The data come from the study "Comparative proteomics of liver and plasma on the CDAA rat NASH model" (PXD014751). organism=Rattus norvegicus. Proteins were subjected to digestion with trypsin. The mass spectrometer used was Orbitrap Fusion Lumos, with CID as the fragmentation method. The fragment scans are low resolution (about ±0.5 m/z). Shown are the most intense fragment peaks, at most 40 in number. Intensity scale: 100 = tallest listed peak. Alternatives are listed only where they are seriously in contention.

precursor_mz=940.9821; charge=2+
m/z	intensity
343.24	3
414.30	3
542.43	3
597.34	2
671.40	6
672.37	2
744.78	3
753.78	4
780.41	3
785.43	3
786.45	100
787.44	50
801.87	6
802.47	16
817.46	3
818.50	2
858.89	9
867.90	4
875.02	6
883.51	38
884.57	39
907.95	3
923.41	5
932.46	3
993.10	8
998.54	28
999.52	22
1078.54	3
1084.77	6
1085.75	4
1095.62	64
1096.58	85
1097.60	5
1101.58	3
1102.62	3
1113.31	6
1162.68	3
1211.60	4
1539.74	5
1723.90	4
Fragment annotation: [(1095.62, "y9"), (343.24, "b1"), (414.30, "b2"), (542.43, "b3"), (671.40, "b4"), (786.45, "b5"), (858.89, "b13++"), (1078.54, "y9-NH3"), (883.51, "y7 or b6"), (998.54, "y8 or b7"), (672.37, "b4 isotope"), (787.44, "b5 isotope")]
Peptide: [TMT6plex]-LAQEDPDYGLRDLF
Match confidence: 99%
Modifications: a TMT 6/10/11-plex tag on the N-terminus; Formula: C82[13C]4H130N19[15N]O27; Mass error: -1.2 ppm; Bonds covered: 6 of 13; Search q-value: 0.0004; Species: Rattus norvegicus; Neutral mass: 1879.950 Da